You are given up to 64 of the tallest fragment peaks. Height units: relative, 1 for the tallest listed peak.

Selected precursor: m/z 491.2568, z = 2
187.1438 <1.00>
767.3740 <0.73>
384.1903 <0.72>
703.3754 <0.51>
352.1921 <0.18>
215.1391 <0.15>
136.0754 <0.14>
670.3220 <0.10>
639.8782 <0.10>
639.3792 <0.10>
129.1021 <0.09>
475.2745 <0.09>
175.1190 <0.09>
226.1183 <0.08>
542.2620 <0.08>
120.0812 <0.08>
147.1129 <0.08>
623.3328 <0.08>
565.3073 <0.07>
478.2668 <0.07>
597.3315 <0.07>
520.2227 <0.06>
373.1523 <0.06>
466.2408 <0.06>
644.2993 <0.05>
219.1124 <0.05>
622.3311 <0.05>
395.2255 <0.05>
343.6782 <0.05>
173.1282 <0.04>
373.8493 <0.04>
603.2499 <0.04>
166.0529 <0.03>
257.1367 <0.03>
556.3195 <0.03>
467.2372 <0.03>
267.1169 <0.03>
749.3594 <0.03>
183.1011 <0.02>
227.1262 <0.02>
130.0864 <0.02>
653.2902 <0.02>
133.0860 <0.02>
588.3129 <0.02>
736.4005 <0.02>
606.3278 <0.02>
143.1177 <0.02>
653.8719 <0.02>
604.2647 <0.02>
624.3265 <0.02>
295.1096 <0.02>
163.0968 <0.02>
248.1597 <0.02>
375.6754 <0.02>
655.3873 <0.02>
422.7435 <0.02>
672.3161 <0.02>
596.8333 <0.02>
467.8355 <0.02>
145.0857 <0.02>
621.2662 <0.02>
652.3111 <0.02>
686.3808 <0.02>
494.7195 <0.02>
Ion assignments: 120.0812 -> imm. F, 129.1021 -> y(1)-H2O, 130.0864 -> y(1)-NH3, 147.1129 -> y(1), 187.1438 -> a(2), 215.1391 -> b(2), 226.1183 -> int(PQ), 248.1597 -> y(2), 267.1169 -> int(M[Oxidation]F-CO), 295.1096 -> int(M[Oxidation]F), 352.1921 -> y(6)-CH4SO 2+, 373.1523 -> int(PQM[Oxidation]), 375.6754 -> y(6)-NH3 2+, 384.1903 -> y(6) 2+, 395.2255 -> y(3), 478.2668 -> y(4)-CH4SO, 520.2227 -> int(PQM[Oxidation]F), 542.2620 -> y(4), 621.2662 -> int(PQM[Oxidation]FT), 652.3111 -> y(5)-H2O, 653.2902 -> y(5)-NH3, 670.3220 -> y(5), 703.3754 -> y(6)-CH4SO, 749.3594 -> y(6)-H2O, 767.3740 -> y(6)
Likeliest peptide: TLPQM[Oxidation]FTK
Probability: 99%
Modified residues: oxidation on M5
Formula: C44H72N10O13S
Monoisotopic mass: 980.5001 Da
Precursor mass error: -1.1 ppm
Share of listed intensity explained: 72%
Backbone bonds with an ion: 6 of 7
Organism: Homo sapiens
Measured neutral mass: 980.499 Da
Order not shown by the fragments: T1-L2

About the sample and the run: This sample is of Homo sapiens origin. Experimental condition: run type: fraction series; strain: HEK293; material: cells; fraction: 19. The protease used was trypsin. Frag. method: HCD.